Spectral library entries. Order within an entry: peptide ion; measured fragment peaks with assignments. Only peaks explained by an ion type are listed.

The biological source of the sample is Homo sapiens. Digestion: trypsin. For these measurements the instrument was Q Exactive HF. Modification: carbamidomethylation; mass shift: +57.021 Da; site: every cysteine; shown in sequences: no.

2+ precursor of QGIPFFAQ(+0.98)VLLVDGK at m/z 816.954
m/z: 120.081; Int: 74.8 <imm(F)>
m/z: 129.102; Int: 32.2 <y1-H2O>
m/z: 147.113; Int: 24.5 <y1>
m/z: 186.087; Int: 75.4 <b2>
m/z: 204.134; Int: 11.2 <y2>
m/z: 281.160; Int: 21.7 <b3-H2O>
m/z: 282.145; Int: 54.7 <b3-NH3>
m/z: 299.170; Int: 100.0 <b3>
m/z: 531.313; Int: 12.2 <y5>
m/z: 592.275; Int: 21.6 <PFFAQ(+0.98) internal>
m/z: 644.399; Int: 20.0 <y6>
m/z: 667.875; Int: 10.5 <y12^2+>
m/z: 691.341; Int: 25.6 <PFFAQ(+0.98)V internal>
m/z: 872.493; Int: 20.9 <y8>
m/z: 943.537; Int: 28.7 <y9>
m/z: 1090.610; Int: 29.6 <y10>
m/z: 1334.728; Int: 81.6 <y12>
Match probability: 98%

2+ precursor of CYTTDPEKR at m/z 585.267
m/z: 84.081; Int: 15.6 <imm(K-NH3)>
m/z: 175.119; Int: 12.2 <y1>
m/z: 296.106; Int: 100.0 <a2>
m/z: 303.214; Int: 10.5 <y2>
m/z: 324.102; Int: 15.6 <b2>
m/z: 425.149; Int: 11.3 <b3>
m/z: 529.311; Int: 85.8 <y4>
m/z: 644.335; Int: 10.3 <y5>
m/z: 846.441; Int: 57.1 <y7>
Match probability: 99%